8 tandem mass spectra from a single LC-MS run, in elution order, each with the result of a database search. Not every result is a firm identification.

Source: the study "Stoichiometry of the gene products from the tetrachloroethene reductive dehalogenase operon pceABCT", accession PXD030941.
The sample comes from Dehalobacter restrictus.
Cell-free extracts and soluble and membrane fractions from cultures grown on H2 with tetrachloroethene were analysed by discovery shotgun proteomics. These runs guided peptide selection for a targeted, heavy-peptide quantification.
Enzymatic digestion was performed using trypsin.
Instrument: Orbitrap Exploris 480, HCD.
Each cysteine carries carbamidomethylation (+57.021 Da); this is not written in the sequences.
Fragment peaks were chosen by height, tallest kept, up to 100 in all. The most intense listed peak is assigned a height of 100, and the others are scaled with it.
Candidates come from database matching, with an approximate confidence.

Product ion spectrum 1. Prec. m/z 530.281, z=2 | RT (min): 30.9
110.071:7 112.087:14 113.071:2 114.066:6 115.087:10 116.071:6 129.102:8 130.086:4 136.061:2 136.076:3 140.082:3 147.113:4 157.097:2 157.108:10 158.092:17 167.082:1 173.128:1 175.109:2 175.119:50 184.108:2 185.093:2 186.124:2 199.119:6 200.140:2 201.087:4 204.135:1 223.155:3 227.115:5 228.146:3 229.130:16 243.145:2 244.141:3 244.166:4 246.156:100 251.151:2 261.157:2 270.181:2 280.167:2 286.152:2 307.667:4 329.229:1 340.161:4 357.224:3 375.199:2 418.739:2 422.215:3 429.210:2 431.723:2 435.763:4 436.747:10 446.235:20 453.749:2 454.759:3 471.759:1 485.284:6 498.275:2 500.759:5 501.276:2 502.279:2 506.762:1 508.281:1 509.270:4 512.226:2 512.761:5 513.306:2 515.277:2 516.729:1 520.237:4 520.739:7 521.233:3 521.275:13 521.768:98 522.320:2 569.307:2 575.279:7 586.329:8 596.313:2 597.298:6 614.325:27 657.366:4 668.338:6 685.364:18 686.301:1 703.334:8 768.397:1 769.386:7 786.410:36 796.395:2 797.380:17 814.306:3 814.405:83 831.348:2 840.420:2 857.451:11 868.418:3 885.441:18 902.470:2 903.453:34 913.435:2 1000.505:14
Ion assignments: 175.12 y1; 246.16 y2; 375.20 y3; 446.24 y4; 575.28 y5; 703.33 y6; 903.45 y8; 244.14 b2; 357.22 b3; 485.28 b4; 243.15 b4^2+; 614.33 b5; 307.67 b5^2+; 685.36 b6; 814.41 b7; 885.44 b8; 157.11 y1-18; 158.09 y1-17; 228.15 y2-18; 229.13 y2-17; 429.21 y4-17; 227.12 b2-17; 596.31 b5-18; 597.30 b5-17; 668.34 b6-17; 796.40 b7-18; 797.38 b7-17; 868.42 b8-17; 329.23 a3; 586.33 a5; 657.37 a6; 786.41 a7; 857.45 a8; 521.28 p-18^2+; 521.77 p-17^2+; 201.09 internal EA; 112.09 R-17 immonium
Candidate peptides:
1. RSLQEAEAR	high
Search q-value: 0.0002; Taxon: Dehalobacter restrictus; Precursor neutral mass: 1058.547 Da

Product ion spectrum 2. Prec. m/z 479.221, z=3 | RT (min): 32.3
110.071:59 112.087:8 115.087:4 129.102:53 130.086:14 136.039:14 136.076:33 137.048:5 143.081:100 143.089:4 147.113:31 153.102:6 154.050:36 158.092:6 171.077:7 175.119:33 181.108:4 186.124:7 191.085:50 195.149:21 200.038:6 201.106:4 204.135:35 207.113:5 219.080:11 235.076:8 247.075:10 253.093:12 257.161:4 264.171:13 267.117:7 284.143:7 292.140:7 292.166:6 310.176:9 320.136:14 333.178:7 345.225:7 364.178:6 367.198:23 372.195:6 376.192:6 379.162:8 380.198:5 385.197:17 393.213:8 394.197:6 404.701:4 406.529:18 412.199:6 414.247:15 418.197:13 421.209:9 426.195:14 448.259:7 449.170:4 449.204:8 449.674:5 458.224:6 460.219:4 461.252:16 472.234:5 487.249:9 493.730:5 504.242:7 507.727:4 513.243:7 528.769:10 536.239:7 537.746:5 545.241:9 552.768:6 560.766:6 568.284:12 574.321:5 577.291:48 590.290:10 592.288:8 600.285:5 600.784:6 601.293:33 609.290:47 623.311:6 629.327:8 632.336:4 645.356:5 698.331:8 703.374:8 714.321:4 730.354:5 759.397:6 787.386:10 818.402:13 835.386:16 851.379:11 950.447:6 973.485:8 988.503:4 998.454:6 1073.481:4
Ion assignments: 147.11 y1; 204.14 y2; 367.20 y3; 730.35 y6; 973.49 y8; 487.25 y8^2+; 560.77 y9^2+; 609.29 y10^2+; 406.53 y10^3+; 219.08 b2; 129.10 y1-18; 130.09 y1-17; 186.12 y2-18; 577.29 y10-64^2+; 600.29 y10-18^2+; 191.09 a2; 714.32 internal PM[Oxidation]SRPE; 110.07 H immonium; 112.09 R-17 immonium; 136.08 Y immonium; 600.78 y10-18^2+ isotope
Candidate peptides:
1. SMPM[Oxidation]SRPEHYGK	fairly high
2. SM[Oxidation]PMSRPEHYGK	very low
The site of the modification is ambiguous.
Precursor neutral mass: 1434.641 Da

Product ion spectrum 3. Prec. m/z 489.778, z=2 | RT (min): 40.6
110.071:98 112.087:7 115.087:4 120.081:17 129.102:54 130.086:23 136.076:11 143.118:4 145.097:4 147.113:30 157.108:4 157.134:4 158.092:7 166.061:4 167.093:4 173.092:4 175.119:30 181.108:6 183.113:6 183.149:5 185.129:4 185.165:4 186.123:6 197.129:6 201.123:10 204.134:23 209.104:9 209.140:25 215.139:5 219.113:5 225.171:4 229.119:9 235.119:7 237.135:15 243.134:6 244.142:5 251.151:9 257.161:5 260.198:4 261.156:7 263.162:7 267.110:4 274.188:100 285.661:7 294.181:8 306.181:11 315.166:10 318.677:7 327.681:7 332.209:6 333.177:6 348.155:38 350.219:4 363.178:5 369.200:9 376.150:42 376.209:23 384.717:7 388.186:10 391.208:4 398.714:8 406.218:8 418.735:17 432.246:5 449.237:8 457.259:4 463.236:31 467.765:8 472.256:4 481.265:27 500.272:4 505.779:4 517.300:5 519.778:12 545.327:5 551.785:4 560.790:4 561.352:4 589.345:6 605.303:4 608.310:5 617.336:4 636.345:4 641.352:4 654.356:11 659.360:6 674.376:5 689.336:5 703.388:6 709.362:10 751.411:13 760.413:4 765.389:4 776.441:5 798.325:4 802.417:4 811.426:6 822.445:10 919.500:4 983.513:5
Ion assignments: 175.12 y1; 608.31 y5; 709.36 y6; 822.45 y7; 589.35 b5; 703.39 b6; 157.11 y1-18; 158.09 y1-17; 561.35 a5; 481.27 p-17^2+; 112.09 R-17 immonium; 120.08 F immonium
Candidate peptides:
1. RLTAFNTR	fairly high
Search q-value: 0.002; Taxon: Dehalobacter restrictus; Precursor neutral mass: 977.541 Da

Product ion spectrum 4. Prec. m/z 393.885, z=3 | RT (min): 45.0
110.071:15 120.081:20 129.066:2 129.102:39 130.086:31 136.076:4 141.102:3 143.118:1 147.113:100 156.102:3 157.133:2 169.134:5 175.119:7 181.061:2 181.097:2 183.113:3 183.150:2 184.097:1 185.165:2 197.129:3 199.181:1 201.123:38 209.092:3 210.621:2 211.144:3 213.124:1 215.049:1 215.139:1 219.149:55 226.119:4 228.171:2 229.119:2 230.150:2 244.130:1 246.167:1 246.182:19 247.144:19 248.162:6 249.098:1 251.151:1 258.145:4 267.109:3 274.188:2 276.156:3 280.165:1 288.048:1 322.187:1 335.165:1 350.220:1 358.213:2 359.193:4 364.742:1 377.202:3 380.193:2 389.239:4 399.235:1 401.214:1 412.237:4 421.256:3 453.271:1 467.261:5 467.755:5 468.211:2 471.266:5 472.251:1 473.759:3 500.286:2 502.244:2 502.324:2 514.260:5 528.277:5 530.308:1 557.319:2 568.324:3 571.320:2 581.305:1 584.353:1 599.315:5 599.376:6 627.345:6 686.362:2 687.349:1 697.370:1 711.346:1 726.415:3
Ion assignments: 147.11 y1; 248.16 y2; 377.20 y3; 514.26 y4; 627.35 y5; 726.42 y6; 412.24 y7^2+; 229.12 b2; 129.10 y1-18; 130.09 y1-17; 230.15 y2-18; 359.19 y3-18; 467.26 y8-18^2+; 467.76 y8-17^2+; 201.12 a2; 169.13 internal PV-28; 197.13 internal PV; 226.12 internal QP; 249.10 internal HE-18; 251.15 internal LH; 267.11 internal HE; 350.22 internal VLH; 380.19 internal LHE; 110.07 H immonium
Candidate peptides:
1. DIQPVLHETK	high
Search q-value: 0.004; Taxon: Dehalobacter restrictus; Precursor neutral mass: 1178.633 Da

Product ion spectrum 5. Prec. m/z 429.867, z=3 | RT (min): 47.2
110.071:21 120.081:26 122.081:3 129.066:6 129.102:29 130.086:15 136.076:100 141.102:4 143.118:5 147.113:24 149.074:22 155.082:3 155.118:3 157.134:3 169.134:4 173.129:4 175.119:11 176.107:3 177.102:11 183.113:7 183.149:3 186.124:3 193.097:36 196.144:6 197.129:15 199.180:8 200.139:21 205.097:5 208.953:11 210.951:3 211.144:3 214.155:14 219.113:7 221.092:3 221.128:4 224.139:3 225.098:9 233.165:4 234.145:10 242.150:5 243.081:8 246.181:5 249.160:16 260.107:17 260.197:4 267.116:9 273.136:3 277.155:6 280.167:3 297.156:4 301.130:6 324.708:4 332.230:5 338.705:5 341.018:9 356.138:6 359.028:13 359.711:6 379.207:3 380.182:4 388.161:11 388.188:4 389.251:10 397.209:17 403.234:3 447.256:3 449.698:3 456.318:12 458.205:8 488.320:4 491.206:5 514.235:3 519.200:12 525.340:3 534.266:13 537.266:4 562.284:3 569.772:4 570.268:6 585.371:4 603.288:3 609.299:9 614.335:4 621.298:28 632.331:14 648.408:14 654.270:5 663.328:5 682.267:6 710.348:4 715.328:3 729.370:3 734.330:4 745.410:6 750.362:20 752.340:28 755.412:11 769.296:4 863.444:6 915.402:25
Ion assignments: 147.11 y1; 234.15 y2; 397.21 y3; 534.27 y4; 621.30 y5; 752.34 y6; 915.40 y7; 458.21 y7^2+; 260.11 b2; 129.10 y1-18; 130.09 y1-17; 380.18 y3-17; 603.29 y5-18; 734.33 y6-18; 569.77 y9-18^2+; 570.27 y9-17^2+; 243.08 b2-17; 356.14 internal MSH; 388.16 internal SHY; 519.20 internal YMSH; 110.07 H immonium; 136.08 Y immonium
Candidate peptides:
1. MQIYMSHYSK	high
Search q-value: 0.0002; Taxon: Dehalobacter restrictus; Precursor neutral mass: 1286.579 Da

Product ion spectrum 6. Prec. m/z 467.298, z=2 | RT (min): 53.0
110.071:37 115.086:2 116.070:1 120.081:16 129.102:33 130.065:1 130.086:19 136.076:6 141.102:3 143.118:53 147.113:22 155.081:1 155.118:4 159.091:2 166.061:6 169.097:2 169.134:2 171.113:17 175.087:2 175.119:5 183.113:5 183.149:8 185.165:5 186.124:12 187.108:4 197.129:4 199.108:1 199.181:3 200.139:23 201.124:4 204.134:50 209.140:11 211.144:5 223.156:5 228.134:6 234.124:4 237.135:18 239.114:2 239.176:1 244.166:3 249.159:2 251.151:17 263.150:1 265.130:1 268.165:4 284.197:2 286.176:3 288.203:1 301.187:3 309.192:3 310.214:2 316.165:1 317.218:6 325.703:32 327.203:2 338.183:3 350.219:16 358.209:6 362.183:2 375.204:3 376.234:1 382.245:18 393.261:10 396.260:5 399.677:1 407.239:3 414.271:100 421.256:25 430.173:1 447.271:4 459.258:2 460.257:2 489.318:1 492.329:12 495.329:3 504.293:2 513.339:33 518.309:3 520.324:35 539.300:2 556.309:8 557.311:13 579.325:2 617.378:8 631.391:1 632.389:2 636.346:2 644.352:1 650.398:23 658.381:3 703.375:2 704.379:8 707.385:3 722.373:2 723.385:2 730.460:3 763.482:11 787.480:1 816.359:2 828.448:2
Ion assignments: 147.11 y1; 204.13 y2; 317.22 y3; 414.27 y4; 513.34 y5; 650.40 y6; 325.70 y6^2+; 763.48 y7; 382.25 y7^2+; 171.11 b2; 284.20 b3; 421.26 b4; 520.32 b5; 617.38 b6; 309.19 b6^2+; 730.46 b7; 787.48 b8; 129.10 y1-18; 130.09 y1-17; 186.12 y2-18; 187.11 y2-17; 396.26 y4-18; 143.12 a2; 393.26 a4; 492.33 a5; 169.13 internal VP-28; 183.15 internal PI-28; 197.13 internal VP; 209.14 internal HV-28; 211.14 internal PI; 223.16 internal IH-28; 237.14 internal HV; 251.15 internal IH; 268.17 internal PIG; 310.21 internal VPI; 350.22 internal IHV; 447.27 internal IHVP; 110.07 H immonium
Candidate peptides:
1. GIIHVPIGK	high
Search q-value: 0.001; Taxon: Dehalobacter restrictus; Precursor neutral mass: 932.581 Da

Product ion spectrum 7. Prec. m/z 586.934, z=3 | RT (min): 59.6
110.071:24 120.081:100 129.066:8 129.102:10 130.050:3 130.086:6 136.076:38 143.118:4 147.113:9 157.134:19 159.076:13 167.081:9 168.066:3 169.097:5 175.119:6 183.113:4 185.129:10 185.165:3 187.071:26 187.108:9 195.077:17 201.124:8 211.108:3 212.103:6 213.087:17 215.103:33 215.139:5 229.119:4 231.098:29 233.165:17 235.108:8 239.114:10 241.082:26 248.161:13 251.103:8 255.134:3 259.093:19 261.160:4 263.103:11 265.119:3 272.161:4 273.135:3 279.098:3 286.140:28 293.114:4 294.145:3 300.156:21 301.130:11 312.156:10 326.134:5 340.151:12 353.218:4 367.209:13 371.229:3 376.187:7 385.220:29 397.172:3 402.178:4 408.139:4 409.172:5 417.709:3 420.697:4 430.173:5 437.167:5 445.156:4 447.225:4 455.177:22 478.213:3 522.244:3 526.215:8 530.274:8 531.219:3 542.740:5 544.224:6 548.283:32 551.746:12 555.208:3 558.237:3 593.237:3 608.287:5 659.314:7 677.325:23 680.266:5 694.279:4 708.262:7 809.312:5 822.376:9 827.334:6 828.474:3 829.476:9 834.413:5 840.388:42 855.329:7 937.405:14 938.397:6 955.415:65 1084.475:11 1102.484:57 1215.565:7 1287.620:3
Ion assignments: nothing assigned
Candidate peptides: not identified
Precursor neutral mass: 1757.780 Da

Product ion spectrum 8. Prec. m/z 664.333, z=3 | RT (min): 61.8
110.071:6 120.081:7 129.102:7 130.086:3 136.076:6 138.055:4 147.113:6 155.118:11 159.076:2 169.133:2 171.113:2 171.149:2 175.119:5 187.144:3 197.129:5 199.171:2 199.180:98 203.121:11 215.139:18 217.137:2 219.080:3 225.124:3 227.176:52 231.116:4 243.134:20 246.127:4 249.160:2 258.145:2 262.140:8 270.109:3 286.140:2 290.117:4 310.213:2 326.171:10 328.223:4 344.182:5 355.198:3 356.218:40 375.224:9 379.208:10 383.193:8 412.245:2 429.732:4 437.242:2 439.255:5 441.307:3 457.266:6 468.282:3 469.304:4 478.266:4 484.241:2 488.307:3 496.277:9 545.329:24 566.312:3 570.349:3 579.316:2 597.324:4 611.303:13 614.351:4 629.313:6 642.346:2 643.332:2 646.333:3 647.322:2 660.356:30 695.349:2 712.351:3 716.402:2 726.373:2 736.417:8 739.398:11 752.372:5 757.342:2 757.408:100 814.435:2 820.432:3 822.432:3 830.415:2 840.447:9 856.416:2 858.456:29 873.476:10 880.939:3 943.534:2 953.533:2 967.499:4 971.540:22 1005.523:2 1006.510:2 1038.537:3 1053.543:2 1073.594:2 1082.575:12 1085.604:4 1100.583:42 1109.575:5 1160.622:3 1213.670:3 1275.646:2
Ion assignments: 175.12 y1; 566.31 y4; 736.42 y6; 873.48 y7; 437.24 y7^2+; 1073.59 y9; 1160.62 y10; 1275.65 y11; 695.35 y12^2+; 752.37 y13^2+; 830.42 y15^2+; 880.94 y16^2+; 231.12 b2; 478.27 y8-17^2+; 203.12 a2; 110.07 H immonium; 120.08 F immonium
Candidate peptides:
1. VMTGVNNDSTVHGIMLFR	fairly high
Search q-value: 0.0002; Taxon: Dehalobacter restrictus; Precursor neutral mass: 1989.977 Da